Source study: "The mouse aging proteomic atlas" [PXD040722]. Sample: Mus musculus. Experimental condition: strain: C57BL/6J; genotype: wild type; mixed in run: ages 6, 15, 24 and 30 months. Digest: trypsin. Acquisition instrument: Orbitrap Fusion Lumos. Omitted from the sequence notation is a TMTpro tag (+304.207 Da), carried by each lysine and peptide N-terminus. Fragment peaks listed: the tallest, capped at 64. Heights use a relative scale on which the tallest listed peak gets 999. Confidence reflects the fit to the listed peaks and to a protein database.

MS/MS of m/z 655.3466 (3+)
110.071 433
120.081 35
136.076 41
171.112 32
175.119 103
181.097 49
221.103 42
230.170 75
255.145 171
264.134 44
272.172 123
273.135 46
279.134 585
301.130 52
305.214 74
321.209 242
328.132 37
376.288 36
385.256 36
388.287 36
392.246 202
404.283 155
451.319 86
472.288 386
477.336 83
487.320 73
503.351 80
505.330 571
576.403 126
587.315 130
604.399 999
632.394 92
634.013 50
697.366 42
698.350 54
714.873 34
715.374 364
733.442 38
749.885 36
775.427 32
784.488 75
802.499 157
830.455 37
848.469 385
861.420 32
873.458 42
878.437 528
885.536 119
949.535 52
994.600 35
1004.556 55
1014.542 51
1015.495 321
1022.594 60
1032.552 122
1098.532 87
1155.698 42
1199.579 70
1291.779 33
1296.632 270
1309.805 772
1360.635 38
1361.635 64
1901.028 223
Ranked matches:
1. SIVPTM[+15.9949]HYQDSLPR, 99%
Backbone bonds with an ion: 12 of 13
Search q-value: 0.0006
Precursor neutral mass: 1963.018 Da
Interpreted peaks:
110.071 433 H immonium
120.081 35 n/a
136.076 41 Y immonium
171.112 32 n/a
175.119 103 y1
181.097 49 n/a
221.103 42 n/a
230.170 75 n/a
255.145 171 y2-NH3
264.134 44 n/a
272.172 123 y2
273.135 46 HY-CO internal
279.134 585 n/a
301.130 52 HY internal
305.214 74 whole tag
321.209 242 n/a
328.132 37 n/a
376.288 36 n/a
385.256 36 y3
388.287 36 n/a
392.246 202 b1
404.283 155 n/a
451.319 86 n/a
472.288 386 y4
477.336 83 a2
487.320 73 b2-H2O
503.351 80 n/a
505.330 571 b2
576.403 126 a3
587.315 130 y5
604.399 999 b3
632.394 92 n/a
634.013 50 precursor-CH4SO(3+)
697.366 42 y6-H2O
698.350 54 y6-NH3
714.873 34 n/a
715.374 364 y6
733.442 38 n/a
749.885 36 n/a
775.427 32 n/a
784.488 75 b5-H2O
802.499 157 b5
830.455 37 n/a
848.469 385 n/a
861.420 32 n/a
873.458 42 n/a
878.437 528 y7
885.536 119 b6-CH4SO
949.535 52 b6
994.600 35 n/a
1004.556 55 n/a
1014.542 51 n/a
1015.495 321 y8
1022.594 60 b7-CH4SO
1032.552 122 n/a
1098.532 87 y9-CH4SO
1155.698 42 n/a
1199.579 70 y10-CH4SO
1291.779 33 n/a
1296.632 270 y11-CH4SO
1309.805 772 n/a
1360.635 38 y11
1361.635 64 n/a
1901.028 223 n/a